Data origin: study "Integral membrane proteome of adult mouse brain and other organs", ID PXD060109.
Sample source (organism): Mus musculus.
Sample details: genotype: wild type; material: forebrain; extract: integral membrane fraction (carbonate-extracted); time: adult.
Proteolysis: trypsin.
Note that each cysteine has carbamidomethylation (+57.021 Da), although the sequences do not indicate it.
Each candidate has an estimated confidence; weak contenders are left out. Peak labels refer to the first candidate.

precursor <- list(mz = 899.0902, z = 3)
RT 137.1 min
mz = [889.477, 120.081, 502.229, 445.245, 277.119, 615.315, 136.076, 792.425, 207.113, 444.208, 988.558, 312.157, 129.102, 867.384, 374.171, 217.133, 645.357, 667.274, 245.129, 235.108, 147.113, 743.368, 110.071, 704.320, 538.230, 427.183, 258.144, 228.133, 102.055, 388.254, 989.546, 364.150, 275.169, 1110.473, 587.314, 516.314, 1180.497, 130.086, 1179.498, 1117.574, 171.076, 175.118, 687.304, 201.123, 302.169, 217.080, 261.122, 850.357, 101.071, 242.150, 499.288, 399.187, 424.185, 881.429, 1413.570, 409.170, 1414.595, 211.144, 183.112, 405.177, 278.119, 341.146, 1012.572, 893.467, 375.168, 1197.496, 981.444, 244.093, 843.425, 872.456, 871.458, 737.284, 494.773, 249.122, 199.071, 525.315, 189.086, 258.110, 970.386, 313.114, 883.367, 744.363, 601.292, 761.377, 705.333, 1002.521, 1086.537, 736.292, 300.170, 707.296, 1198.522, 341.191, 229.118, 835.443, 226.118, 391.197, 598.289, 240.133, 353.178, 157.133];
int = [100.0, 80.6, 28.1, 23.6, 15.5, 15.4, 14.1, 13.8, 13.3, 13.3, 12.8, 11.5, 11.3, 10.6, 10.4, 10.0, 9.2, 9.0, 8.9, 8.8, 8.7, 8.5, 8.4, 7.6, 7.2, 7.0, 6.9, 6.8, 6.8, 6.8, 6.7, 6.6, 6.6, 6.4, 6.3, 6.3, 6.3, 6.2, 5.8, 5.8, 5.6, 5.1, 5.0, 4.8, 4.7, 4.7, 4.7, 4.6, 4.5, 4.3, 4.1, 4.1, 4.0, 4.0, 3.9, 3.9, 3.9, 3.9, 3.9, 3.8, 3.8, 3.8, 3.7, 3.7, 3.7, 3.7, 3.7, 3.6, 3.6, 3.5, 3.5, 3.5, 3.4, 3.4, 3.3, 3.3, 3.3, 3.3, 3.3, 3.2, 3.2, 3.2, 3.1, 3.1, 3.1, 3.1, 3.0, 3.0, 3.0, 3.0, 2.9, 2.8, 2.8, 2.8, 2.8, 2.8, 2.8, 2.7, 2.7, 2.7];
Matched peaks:
147.113  y1+ +K
275.169  y2+ +Q
388.254  y3+ +I
516.314  y4+ +Q
645.357  y5+ +E
792.425  y6+ +F
889.477  y7+ +P
445.245  y7++
988.558  y8+ +V
494.773  y8++
1117.574  y9+ +E
217.080  b2+ +N(+0.98)T
444.208  b4+ +LN
704.320  b6+ +PY
867.384  b7+ +Y
981.444  b8+ +N
1110.473  b9+ +E
1197.496  b10+ +S
129.102  y1-H2O+
130.086  y1-NH3+
258.144  y2-NH3+
499.288  y4-NH3+
871.458  y7-H2O+
872.456  y7-NH3+
199.071  b2-H2O+
312.157  b3-H2O+
427.183  b4-NH3+
687.304  b6-NH3+
850.357  b7-NH3+
1179.498  b10-H2O+
1180.497  b10-NH3+
1413.570  b12-H2O+
1414.595  b12-NH3+
189.086  a2+
302.169  a3+
201.123  internal EV-CO
207.113  internal SF-CO
217.133  internal PF-CO
228.133  internal LN
229.118  internal EV
235.108  internal SF
242.150  internal QI
244.093  internal NE
245.129  internal PF
249.122  internal FE-CO
258.110  internal EQ
261.122  internal PY
277.119  internal FE
364.150  internal ESF
374.171  internal PFE
375.168  internal NPY
405.177  internal FEQ
424.185  internal PYY
502.229  internal PFEQ
538.230  internal NPYY
615.315  internal PFEQI
667.274  internal PYYNE
743.368  internal PFEQIQ
101.071  imm. Q
102.055  imm. E
120.081  imm. F
136.076  imm. Y
Best hit: N(+0.98)TLNPYYNESFSFEVPFEQIQK [0.95]
Modifications: deamidation on N1
Elemental formula: C125H175N27O40
Mass error: -0.1 ppm
Cleavages seen: 16 of 21
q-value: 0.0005
Protein match: Synaptotagmin-1 (Syt1, P46096)
Protein's organism: Mus musculus
Observed mass: 2694.249 Da